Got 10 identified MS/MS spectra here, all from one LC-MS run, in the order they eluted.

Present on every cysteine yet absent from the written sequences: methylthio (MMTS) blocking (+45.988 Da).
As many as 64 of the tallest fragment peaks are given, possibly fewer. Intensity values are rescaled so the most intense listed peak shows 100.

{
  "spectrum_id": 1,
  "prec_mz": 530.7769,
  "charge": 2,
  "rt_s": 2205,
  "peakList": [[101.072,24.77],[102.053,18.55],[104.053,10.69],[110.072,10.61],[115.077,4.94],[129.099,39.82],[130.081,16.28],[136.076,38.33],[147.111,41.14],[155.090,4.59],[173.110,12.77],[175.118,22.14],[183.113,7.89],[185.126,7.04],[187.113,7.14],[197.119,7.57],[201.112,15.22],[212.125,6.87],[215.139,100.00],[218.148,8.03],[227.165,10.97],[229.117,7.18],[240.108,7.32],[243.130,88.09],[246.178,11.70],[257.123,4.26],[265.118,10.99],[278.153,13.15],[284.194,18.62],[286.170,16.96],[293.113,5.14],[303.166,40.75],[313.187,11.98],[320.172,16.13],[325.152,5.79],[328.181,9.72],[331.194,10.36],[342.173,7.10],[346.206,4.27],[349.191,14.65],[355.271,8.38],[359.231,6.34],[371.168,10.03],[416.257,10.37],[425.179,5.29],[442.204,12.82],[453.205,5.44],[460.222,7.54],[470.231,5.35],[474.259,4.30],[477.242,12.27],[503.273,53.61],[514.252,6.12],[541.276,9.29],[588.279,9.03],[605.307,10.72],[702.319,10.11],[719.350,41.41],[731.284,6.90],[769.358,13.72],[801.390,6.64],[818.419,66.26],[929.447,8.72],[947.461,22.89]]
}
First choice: LEVNQQAMK
Posterior probability: 0.99
Lower-ranked matches: n/a
Formula: C44H77N13O15S | Monoisotopic mass: 1059.5383 Da | Precursor mass error: +0.9 ppm | Intensity explained: 37% | Measured neutral mass: 1059.539 Da
Explained peaks:
104.053,immonium M
147.111,y1
215.139,a2
229.117,int. EV
257.123,int. QQ
278.153,y2
349.191,y3
371.168,int. NQQ
442.204,int. NQQA
460.222,y4-NH3
588.279,y5-NH3
605.307,y5
702.319,y6-NH3
719.350,y6
801.390,y7-NH3
818.419,y7
929.447,y8-H2O
947.461,y8

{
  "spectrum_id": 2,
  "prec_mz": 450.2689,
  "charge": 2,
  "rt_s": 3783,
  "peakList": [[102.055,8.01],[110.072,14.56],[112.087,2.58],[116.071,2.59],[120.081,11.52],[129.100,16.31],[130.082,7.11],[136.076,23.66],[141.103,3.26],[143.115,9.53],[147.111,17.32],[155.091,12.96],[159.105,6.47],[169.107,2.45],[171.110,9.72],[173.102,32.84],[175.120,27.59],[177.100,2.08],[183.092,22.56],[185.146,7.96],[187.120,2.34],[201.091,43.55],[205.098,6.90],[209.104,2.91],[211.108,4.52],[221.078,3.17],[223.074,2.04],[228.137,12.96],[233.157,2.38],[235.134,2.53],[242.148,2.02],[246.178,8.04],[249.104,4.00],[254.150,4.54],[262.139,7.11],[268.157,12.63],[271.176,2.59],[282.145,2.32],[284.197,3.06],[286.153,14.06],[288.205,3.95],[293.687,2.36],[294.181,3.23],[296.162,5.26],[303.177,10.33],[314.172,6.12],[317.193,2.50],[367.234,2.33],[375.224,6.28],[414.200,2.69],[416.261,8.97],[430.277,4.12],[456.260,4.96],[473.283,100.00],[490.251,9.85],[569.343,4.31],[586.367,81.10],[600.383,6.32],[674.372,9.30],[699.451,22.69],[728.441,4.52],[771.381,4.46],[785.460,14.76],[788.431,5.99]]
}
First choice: EAILGIQR
Posterior probability: 0.99
Lower-ranked matches: n/a
Formula: C39H70N12O12 | Monoisotopic mass: 898.5236 Da | Precursor mass error: -0.4 ppm | Intensity explained: 43% | Measured neutral mass: 898.523 Da
Explained peaks:
102.055,a1
112.087,immonium R-NH3
175.120,y1
242.148,int. IQ
284.197,int. ILG
286.153,y2-NH3
293.687,y5++
296.162,b3-H2O
303.177,y2
314.172,b3
416.261,y3
456.260,y4-NH3
473.283,y4
569.343,y5-NH3
586.367,y5
699.451,y6

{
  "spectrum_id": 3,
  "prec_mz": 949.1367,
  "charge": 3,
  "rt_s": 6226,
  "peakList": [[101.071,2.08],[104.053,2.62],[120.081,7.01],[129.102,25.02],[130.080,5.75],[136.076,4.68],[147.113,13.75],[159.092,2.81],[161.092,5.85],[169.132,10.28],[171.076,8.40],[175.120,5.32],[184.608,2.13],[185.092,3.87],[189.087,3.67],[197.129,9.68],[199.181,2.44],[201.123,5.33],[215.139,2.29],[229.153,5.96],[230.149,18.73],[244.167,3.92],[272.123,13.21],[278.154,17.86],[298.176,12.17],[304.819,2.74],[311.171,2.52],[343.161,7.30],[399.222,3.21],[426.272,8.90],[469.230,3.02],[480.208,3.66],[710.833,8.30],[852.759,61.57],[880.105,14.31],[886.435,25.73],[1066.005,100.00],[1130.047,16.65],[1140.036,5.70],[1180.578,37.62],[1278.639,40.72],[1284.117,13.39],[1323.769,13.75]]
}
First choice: STTPVTKPLEEIEARPDMQLESDMK
Posterior probability: 0.90
Lower-ranked matches: n/a
Formula: C120H201N31O44S2 | Monoisotopic mass: 2844.3885 Da | Precursor mass error: -0.1 ppm | Intensity explained: 77% | Measured neutral mass: 2844.388 Da
Explained peaks:
101.071,immonium Q
104.053,immonium M
129.102,y1-H2O
147.113,y1
161.092,a2
169.132,int. PV-CO
171.076,b2-H2O
189.087,b2
197.129,int. PV
201.123,int. VT
230.149,int. TK
272.123,b3-H2O
278.154,y2
298.176,int. TPV
399.222,int. TTPV
426.272,int. PVTK
469.230,int. PLEE
480.208,y4
710.833,y12++
852.759,y22+++
1066.005,y18++
1130.047,y19++
1180.578,y20++
1278.639,y22++

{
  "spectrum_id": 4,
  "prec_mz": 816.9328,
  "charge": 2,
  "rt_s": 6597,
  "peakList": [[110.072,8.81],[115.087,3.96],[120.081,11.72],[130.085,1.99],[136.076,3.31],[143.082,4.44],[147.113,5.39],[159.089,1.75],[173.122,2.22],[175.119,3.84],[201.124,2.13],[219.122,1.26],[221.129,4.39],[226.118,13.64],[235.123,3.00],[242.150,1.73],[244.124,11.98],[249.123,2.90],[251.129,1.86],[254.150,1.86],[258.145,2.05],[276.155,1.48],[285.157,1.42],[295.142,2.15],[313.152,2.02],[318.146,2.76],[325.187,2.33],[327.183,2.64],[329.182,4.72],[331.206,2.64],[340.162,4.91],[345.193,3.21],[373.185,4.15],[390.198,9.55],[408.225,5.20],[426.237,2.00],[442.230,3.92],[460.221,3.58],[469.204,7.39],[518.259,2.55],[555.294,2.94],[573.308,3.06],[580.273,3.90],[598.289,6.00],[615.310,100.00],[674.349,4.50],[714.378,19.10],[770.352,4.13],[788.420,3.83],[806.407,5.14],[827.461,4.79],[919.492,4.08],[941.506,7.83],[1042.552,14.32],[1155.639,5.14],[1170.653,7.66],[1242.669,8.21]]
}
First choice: AATFSLTNIVPQNEK
Posterior probability: 0.99
Lower-ranked matches: n/a
Formula: C72H117N19O24 | Monoisotopic mass: 1631.8519 Da | Precursor mass error: -0.5 ppm | Intensity explained: 75% | Measured neutral mass: 1631.851 Da
Explained peaks:
115.087,a2
120.081,immonium F
130.085,y1-NH3
143.082,b2
147.113,y1
201.124,int. SL
221.129,int. TF-CO
226.118,b3-H2O
249.123,int. TF
258.145,y2-H2O
276.155,y2
325.187,int. VPQ
329.182,int. LTN
340.162,int. PQN
373.185,b4-H2O
390.198,y3
460.221,b5-H2O
469.204,int. PQNE
518.259,y4
573.308,b6-H2O
598.289,y5-NH3
615.310,y5
674.349,b7-H2O
714.378,y6
806.407,b8
827.461,y7
919.492,b9
941.506,y8
1042.552,y9
1155.639,y10
1242.669,y11

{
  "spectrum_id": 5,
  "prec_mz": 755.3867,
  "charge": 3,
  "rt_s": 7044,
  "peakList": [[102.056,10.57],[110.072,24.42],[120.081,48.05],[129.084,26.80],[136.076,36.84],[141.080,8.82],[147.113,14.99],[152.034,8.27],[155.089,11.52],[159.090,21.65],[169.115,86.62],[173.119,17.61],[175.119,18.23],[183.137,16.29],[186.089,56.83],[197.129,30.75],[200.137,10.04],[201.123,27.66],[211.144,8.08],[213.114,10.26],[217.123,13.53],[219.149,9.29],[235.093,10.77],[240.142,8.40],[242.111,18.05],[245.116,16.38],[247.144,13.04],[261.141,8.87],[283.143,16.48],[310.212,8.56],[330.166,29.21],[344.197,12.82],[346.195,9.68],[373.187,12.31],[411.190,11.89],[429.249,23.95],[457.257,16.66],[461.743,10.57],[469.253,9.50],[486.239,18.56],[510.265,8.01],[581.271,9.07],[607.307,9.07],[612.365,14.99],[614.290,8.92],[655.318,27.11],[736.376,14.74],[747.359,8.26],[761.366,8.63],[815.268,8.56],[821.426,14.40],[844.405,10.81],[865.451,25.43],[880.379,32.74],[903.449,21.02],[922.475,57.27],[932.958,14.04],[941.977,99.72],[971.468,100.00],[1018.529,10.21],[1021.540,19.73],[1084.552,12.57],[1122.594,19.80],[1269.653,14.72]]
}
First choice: GQPVPGSPFQFTVGPLGEGGAHK
Posterior probability: 0.99
Lower-ranked matches: n/a
Formula: C103H154N28O30 | Monoisotopic mass: 2263.1386 Da | Precursor mass error: -0.1 ppm | Intensity explained: 38% | Measured neutral mass: 2263.138 Da
Explained peaks:
102.056,immonium E
110.072,immonium H
120.081,immonium F
147.113,y1
186.089,b2
283.143,b3
373.187,int. PFQ
461.743,y10++
469.253,y5
486.239,int. PGSPF
581.271,y6-NH3
655.318,y7
821.426,y16++
865.451,y9
922.475,y10
941.977,y19++
1021.540,y11
1122.594,y12
1269.653,y13

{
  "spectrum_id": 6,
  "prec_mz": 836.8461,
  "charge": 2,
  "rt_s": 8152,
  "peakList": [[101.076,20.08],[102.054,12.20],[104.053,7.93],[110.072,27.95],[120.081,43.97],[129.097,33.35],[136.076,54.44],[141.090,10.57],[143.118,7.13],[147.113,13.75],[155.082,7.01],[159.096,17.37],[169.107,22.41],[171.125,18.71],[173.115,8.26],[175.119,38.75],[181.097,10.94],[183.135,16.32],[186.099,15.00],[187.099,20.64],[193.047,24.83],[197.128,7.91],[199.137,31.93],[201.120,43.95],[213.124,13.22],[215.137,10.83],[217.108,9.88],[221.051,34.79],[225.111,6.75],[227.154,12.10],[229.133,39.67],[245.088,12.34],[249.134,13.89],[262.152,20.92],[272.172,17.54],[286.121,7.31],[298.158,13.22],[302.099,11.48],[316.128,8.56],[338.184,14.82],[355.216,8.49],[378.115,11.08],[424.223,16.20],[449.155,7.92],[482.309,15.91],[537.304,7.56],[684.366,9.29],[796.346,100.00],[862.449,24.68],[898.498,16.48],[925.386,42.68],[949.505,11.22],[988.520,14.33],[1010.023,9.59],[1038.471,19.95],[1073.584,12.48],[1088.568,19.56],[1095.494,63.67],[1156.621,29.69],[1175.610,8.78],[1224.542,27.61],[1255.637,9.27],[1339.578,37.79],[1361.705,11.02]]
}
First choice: ACLDEGLEPVCFER
Posterior probability: 0.99
Lower-ranked matches: n/a
Formula: C69H109N17O23S4 | Monoisotopic mass: 1671.6765 Da | Precursor mass error: +0.7 ppm | Intensity explained: 34% | Measured neutral mass: 1671.678 Da
Explained peaks:
102.054,immonium E
120.081,immonium F
175.119,y1
193.047,a2
302.099,int. DEG
378.115,int. CLD
449.155,b4
796.346,y6
925.386,y7
1038.471,y8
1095.494,y9
1224.542,y10
1339.578,y11

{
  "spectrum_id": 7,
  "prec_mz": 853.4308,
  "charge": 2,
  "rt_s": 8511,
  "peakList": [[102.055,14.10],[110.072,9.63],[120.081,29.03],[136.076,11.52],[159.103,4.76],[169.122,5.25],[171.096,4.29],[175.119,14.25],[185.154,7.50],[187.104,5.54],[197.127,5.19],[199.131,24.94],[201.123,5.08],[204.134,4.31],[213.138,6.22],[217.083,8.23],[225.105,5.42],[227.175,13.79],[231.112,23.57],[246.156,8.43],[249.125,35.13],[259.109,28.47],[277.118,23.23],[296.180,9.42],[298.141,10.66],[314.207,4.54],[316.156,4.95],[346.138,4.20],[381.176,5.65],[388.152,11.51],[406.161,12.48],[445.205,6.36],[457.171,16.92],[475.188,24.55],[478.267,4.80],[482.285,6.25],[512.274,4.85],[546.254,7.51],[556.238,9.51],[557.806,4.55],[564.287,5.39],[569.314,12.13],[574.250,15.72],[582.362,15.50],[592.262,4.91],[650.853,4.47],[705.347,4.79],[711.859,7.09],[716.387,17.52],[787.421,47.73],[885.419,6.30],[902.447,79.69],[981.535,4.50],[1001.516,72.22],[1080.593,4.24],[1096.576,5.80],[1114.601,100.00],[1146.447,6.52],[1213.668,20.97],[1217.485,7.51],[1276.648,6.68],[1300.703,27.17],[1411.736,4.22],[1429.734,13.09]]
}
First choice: EFESVLVDAFSHVAR
Posterior probability: 0.99
Lower-ranked matches: n/a
Formula: C77H116N20O24 | Monoisotopic mass: 1704.8471 Da | Precursor mass error: -0.1 ppm | Intensity explained: 70% | Measured neutral mass: 1704.847 Da
Explained peaks:
102.055,a1
110.072,immonium H
120.081,immonium F
175.119,y1
217.083,int. ES
246.156,y2
249.125,a2
259.109,b2-H2O
277.118,b2
388.152,b3-H2O
406.161,b3
475.188,b4-H2O
482.285,y4
557.806,y10++
569.314,y5
574.250,b5-H2O
592.262,b5
650.853,y12++
705.347,b6
716.387,y6
787.421,y7
885.419,y8-NH3
902.447,y8
1001.516,y9
1114.601,y10
1213.668,y11
1300.703,y12
1411.736,y13-H2O
1429.734,y13

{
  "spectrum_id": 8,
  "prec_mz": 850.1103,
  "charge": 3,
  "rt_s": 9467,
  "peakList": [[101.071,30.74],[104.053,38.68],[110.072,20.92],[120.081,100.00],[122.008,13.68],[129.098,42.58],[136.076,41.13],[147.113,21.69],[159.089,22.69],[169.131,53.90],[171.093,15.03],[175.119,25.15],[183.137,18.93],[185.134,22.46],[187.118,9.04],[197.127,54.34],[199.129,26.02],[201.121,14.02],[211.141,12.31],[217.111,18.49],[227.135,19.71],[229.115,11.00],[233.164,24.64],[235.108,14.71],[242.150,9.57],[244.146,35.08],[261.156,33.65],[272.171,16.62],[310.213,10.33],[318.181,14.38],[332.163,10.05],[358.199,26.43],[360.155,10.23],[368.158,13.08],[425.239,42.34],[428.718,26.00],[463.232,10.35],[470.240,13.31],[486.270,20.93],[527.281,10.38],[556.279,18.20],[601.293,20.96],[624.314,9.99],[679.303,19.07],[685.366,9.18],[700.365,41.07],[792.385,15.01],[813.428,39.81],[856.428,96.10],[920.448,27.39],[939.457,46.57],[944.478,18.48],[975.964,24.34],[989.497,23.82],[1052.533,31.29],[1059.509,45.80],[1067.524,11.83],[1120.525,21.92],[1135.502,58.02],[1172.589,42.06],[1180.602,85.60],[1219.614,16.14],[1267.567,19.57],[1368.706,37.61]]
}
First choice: LFPHEVTDLQPVLDMIVDQNPK
Posterior probability: 0.99
Lower-ranked matches: n/a
Formula: C115H182N28O35S | Monoisotopic mass: 2547.3043 Da | Precursor mass error: +1.9 ppm | Intensity explained: 47% | Measured neutral mass: 2547.309 Da
Explained peaks:
101.071,immonium Q
104.053,immonium M
110.072,immonium H
120.081,immonium F
147.113,y1
171.093,y3-NH3++
227.135,y2-NH3
233.164,a2
261.156,b2
310.213,int. PVL
425.239,int. PVLD
463.232,int. PHEV
470.240,b8++
486.270,y4
556.279,int. PVLDM
601.293,y5
624.314,b5
679.303,int. PHEVTD
700.365,y6
939.457,b8
944.478,y8
1052.533,b9
1059.509,y9
1172.589,y10
1180.602,b10
1368.706,y12

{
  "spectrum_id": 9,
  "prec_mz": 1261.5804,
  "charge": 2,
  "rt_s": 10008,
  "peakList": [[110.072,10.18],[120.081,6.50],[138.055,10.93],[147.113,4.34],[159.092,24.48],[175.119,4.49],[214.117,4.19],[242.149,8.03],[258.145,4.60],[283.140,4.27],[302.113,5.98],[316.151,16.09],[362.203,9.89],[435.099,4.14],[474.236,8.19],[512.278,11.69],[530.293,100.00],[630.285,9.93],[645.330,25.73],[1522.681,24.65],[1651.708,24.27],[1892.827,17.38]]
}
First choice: LSDWQGAIESCSEALQIDPANTK
Posterior probability: 0.90
Lower-ranked matches: n/a
Formula: C106H168N28O39S2 | Monoisotopic mass: 2521.1465 Da | Precursor mass error: -0.1 ppm | Intensity explained: 79% | Measured neutral mass: 2521.146 Da
Explained peaks:
147.113,y1
159.092,immonium W
242.149,int. LQ
283.140,int. PAN
302.113,int. DW
316.151,b3
362.203,y3
512.278,y5-H2O
530.293,y5
630.285,b5
645.330,y6
1522.681,y14
1651.708,y15

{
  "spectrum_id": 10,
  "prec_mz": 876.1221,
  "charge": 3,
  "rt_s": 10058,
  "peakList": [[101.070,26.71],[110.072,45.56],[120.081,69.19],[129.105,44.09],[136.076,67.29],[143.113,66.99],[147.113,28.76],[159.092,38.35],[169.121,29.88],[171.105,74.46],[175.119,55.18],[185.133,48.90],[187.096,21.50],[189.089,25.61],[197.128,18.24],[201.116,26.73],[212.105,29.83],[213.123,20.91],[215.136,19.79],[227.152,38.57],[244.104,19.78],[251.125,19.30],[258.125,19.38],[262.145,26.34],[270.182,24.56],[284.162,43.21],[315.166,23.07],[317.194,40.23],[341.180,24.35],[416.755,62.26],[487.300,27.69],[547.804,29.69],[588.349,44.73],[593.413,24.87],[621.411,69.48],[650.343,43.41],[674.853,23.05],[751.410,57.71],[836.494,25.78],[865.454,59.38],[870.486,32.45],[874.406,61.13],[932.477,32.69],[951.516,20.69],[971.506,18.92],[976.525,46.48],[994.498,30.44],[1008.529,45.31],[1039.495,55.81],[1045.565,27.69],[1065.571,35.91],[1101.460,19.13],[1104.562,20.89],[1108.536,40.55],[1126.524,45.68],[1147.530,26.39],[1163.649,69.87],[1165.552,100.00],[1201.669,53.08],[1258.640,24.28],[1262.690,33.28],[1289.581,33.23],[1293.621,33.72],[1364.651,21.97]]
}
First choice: AVTSAIAHLLGEVAQGNENYTGIAAR
Posterior probability: 0.90
Lower-ranked matches: n/a
Formula: C113H184N34O38 | Monoisotopic mass: 2625.3511 Da | Precursor mass error: -2.5 ppm | Intensity explained: 31% | Measured neutral mass: 2625.344 Da
Explained peaks:
101.070,immonium Q
110.072,immonium H
136.076,immonium Y
175.119,y1
317.194,y3
341.180,b4-H2O
487.300,y5
588.349,y6
751.410,b8
865.454,y8
994.498,y9
1108.536,y10
1163.649,b12
1165.552,y11
1293.621,y12
1364.651,y13

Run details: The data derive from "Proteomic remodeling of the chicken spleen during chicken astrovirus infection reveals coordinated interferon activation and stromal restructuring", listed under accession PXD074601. The sample under study is from Gallus gallus. Sample details: strain: specific-pathogen-free White Leghorn; material: spleen; time: 4 days post-infection. Proteolysis: trypsin. The data come from Q Exactive.